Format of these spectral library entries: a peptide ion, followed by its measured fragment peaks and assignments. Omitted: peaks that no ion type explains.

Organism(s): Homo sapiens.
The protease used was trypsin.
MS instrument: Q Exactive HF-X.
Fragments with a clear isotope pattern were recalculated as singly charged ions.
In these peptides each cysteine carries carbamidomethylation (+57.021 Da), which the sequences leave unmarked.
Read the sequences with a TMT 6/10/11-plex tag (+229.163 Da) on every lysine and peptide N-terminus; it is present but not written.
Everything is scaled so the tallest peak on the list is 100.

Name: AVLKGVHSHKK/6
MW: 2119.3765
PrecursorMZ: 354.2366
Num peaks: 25
110.072 58 imm H
197.104 3 int(HS-CO)
225.099 9 int(HS)
230.171 100 tag ion
273.213 15 a1
294.157 3 int(GVH)
301.208 47 b1
372.282 11 a2
376.277 18 y1
400.277 42 b2
415.288 9 int(KG)
479.317 31 y4^2+
514.357 12 int(KGV)
528.373 3 int(LKG)
627.441 2 int(VLKG)
651.415 3 int(KGVH)
719.418 3 int(HSHK)
733.536 9 y2
870.593 23 y3
927.642 2 b5
1076.675 10 y5-H2O
1094.687 21 y5
1590.025 4 y8-H2O
1608.036 9 y8
1721.120 2 y9
Match confidence: 95%

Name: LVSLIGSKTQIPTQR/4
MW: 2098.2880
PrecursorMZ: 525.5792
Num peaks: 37
101.071 6 imm Q
158.093 5 y1-NH3
171.113 4 int(IG)
175.119 26 y1
230.114 10 int(TQ)
230.171 52 tag ion
286.152 7 y2-NH3
303.178 5 y2
315.260 11 a1
343.255 31 b1
404.226 10 y3
442.324 31 b2
483.269 5 y4-H2O
484.252 13 y4-NH3
484.309 11 int(GSK-H2O)
501.279 100 y4
501.360 5 a3
502.320 15 int(GSK)
511.345 36 b3-H2O
529.356 92 b3
603.368 6 int(GSKT)
614.365 16 y5
614.446 17 a4
624.430 22 b4-H2O
642.441 81 b4
742.423 4 y6
755.525 5 b5
843.470 4 y7
1256.837 12 b8
1287.761 8 y9
1326.766 9 y10-H2O
1339.876 5 b9-H2O
1344.783 77 y10
1357.885 7 b9
1457.867 11 y11
1457.952 6 a10
1485.943 12 b10
Match confidence: 99%

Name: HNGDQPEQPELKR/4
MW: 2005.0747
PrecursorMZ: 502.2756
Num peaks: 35
101.071 19 imm Q
102.055 9 imm E
110.072 22 imm H
112.087 5 imm R-NH3
158.093 4 y1-NH3
172.072 4 int(NG)
175.120 27 y1
184.119 8 b1^2+
199.108 12 int(PE-CO)
209.093 4 int(PE-H2O)
227.103 17 int(PE)
230.171 66 tag ion
241.140 24 b2^2+
318.160 5 b4-H2O^2+
339.235 9 a1
355.162 11 int(QPE)
367.230 50 b1
481.273 5 b2
491.307 5 y6-H2O^2+
515.352 3 y2-NH3
538.295 34 b3
636.295 28 b4-NH3
645.463 11 y3
653.322 94 b4
753.386 4 a5
764.355 7 b5-NH3
781.383 15 b5
854.534 9 y5-NH3
871.559 59 y5
982.597 22 y6-NH3
999.619 33 y6
1110.651 24 y7-H2O
1128.662 29 y7
1225.713 100 y8
1336.747 38 y9-NH3
Match confidence: 99%

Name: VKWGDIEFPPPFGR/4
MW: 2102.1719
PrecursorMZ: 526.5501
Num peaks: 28
102.055 4 imm E
120.081 54 imm F
158.093 2 y1-NH3
175.119 6 y1
195.113 2 int(PP)
217.134 4 int(FP-CO)
230.171 17 tag ion
232.141 1 y2
238.635 2 y4^2+
245.129 3 int(FP)
301.245 2 a1
329.240 3 b1
362.184 1 y3-NH3
379.209 2 y3
459.236 2 y4-NH3
476.263 18 y4
556.288 3 y5-NH3
573.316 35 y5
670.369 20 y6
686.498 4 b2
872.578 2 b3
1044.627 100 b5
1129.719 3 a6
1157.712 17 b6
1258.760 16 a7
1286.754 41 b7
1405.825 3 a8
1433.822 4 b8
Match confidence: 99%